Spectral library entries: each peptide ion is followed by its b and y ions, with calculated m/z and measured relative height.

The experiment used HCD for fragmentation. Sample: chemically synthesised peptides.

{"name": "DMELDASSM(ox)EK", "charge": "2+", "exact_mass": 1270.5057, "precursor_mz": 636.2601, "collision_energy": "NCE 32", "mz": [147.1128, 247.0747, 276.1554, 376.1173, 423.1908, 489.2014, 510.2228, 597.2549, 668.2920, 783.3189, 896.4030, 1025.4456], "y": [17, 100, 6, 60, 16, 38, 24, 48, 44, 87, 60, 34], "assignment": ["y1", "b2", "y2", "b3", "y3", "b4", "y4", "y5", "y6", "y7", "y8", "y9"]}

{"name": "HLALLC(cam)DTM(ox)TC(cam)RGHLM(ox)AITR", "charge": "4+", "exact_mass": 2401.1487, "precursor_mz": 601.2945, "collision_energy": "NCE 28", "mz": [175.1190, 251.1503, 322.1874, 360.7073, 435.2714, 460.2878, 527.2549, 548.3555, 561.5901, 607.3232, 615.8134, 618.9408, 648.2967, 656.6354, 666.3372, 694.3301, 708.3862, 718.0092, 739.8549, 755.7039, 823.4131, 841.8817, 847.8922, 927.9075, 984.4495], "y": [8, 96, 10, 9, 27, 13, 40, 26, 8, 25, 10, 23, 9, 28, 36, 31, 25, 100, 11, 20, 24, 12, 42, 51, 38], "assignment": ["y1", "b2", "b3", "y6++", "b4", "y4", "y13+++", "b5", "b14+++", "y5", "y10++", "y15+++", "b16+++", "y16+++", "y11++", "y17+++", "b6", "y18+++", "y12++", "y19+++", "b7", "b14++", "y14++", "y15++", "y16++"]}

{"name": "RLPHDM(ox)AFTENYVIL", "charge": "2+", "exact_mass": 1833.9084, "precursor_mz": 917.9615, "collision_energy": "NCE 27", "mz": [245.1860, 270.1924, 344.2544, 492.7396, 504.3041, 543.2635, 607.7848, 619.3311, 664.8062, 746.3379, 766.3665, 795.8721, 837.4036, 852.4141, 984.4720, 1085.5197, 1214.5623, 1328.6052, 1491.6686, 1565.7305, 1590.7369], "y": [6, 4, 1, 1, 2, 2, 7, 3, 58, 100, 1, 51, 1, 18, 5, 2, 4, 6, 4, 1, 6], "assignment": ["y2", "b2", "y3", "b8++", "b4", "b9++", "b10++", "b5", "b11++", "b12++", "b6", "b13++", "b7", "b14++", "b8", "b9", "b10", "b11", "b12", "y13", "b13"]}